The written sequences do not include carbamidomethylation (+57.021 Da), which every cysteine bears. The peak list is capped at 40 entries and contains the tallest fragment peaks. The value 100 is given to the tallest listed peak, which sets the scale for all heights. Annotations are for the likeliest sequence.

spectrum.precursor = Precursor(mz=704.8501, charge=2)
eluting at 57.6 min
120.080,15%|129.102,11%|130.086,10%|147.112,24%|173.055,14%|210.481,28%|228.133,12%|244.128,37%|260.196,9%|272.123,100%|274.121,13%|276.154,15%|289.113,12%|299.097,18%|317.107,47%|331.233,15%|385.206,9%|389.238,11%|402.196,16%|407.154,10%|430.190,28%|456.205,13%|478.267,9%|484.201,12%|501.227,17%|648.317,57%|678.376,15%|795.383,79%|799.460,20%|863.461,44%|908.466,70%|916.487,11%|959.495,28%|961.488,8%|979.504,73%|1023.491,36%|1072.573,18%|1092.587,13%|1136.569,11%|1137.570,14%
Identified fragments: 147.11 = y1 +K, 276.15 = y2 +E, 389.24 = y3 +L, 648.32 = y6 +GSD, 795.38 = y7 +F, 908.47 = y8 +L, 979.50 = y9 +A, 1092.59 = y10 +L, 317.11 = b3 +DSN, 430.19 = b4 +L, 501.23 = b5 +A, 129.10 = y1-H2O, 130.09 = y1-NH3, 961.49 = y9-H2O, 299.10 = b3-H2O, 484.20 = b5-NH3, 289.11 = a3, 402.20 = a4, 228.13 = internal-NL, 407.15 = internal-FGSD, 120.08 = imm. F
Call: DSNLALFGSDLEK
Certainty: toss-up
Not ruled out: DSNLALFGSDIEK, toss-up
The sequence fits with Ile and with Leu.

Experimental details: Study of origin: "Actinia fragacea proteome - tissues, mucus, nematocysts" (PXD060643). The biological source of the sample is Actinia fragacea. Sample conditions: extract: SDT buffer protein extract, trypsin digest. Digested with trypsin. The measurements were made on Q Exactive HF.